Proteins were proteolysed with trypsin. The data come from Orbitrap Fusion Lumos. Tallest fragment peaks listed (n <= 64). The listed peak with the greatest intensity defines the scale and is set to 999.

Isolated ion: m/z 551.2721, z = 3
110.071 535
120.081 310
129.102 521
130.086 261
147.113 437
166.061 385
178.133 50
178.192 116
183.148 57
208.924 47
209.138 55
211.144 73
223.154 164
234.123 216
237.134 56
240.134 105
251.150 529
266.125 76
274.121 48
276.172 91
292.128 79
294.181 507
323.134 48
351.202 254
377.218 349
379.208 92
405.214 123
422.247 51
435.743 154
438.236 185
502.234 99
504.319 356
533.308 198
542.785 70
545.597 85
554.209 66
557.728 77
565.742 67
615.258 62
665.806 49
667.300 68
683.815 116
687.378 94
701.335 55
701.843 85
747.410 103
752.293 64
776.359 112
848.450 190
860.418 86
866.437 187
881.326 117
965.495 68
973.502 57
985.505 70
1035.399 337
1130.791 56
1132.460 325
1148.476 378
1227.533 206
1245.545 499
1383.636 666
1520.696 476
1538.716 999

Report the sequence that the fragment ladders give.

Precursor neutral mass is 1650.794 Da (m/z 551.2721, charge state 3+).

y-ion series, C-terminus onward, starting at 19.018 (water plus a proton):
y1 147.113: +128.095 = K
y2 294.181: +147.068 = F
y4 504.319: +210.138 = a gap that could be L/I + P
y6 747.410: +243.091 = a gap that could be D + Q, or E + N, or G + W
y7 848.450: +101.040 = T
y8 985.505: +137.055 = H
y ion 1538.716: +553.211 = a stretch that the mass alone does not identify
Beyond the last y ion, up to the whole peptide (MH+): 113.09 = L/I

Reading the b ions from the N-terminus, with a proton (1.007) as the start:
b2 251.150: +250.143 = a gap that could be H + L/I
b3 379.208: +128.058 = Q
b5 667.300: +288.092 = a gap that could be C(+57.02) + Q
b ion 1148.476: +481.176 = a stretch that the mass alone does not identify
b ion 1245.545: +97.069 = P
MH+ - H2O - last b ion: 388.25 = a stretch that the mass alone does not identify

b 251.150 plus y 1538.716 differs from the neutral mass plus two protons by 137.06 = H
b 1245.545 plus y 294.181 differs from the neutral mass plus two protons by 113.08 = L/I

Partial sequence: LHQ[gap 288.092]HT[gap 243.091]PLFK. Mass does not tell L from I, so L stands for either.

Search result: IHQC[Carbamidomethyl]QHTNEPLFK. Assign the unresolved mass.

288.092: C[Carbamidomethyl]Q, 288.089 by calculation
243.091: NE, 243.086 by calculation
The whole peptide comes to 1650.794 Da, against 1650.794 measured.

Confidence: 0.99
Fragment ions: 110.071: imm H; 120.081: imm F; 129.102: y1-H2O+; 130.086: y1-NH3+; 147.113: y1+; 183.148: int PL-CO; 211.144: int PL; 223.154: a2+; 251.150: b2+; 266.125: int HQ; 276.172: y2-H2O+; 294.181: y2+; 379.208: b3+; 504.319: y4+; 545.597: parent-NH3+++; 554.209: int HQC[Carbamidomethyl]Q; 565.742: b9-H2O++; 667.300: b5+; 701.335: y11++; 747.410: y6+; 848.450: y7+; 985.505: y8+; 1148.476: b9+; 1227.533: b10-H2O+; 1245.545: b10+; 1383.636: y11-H2O+; 1520.696: y12-H2O+; 1538.716: y12+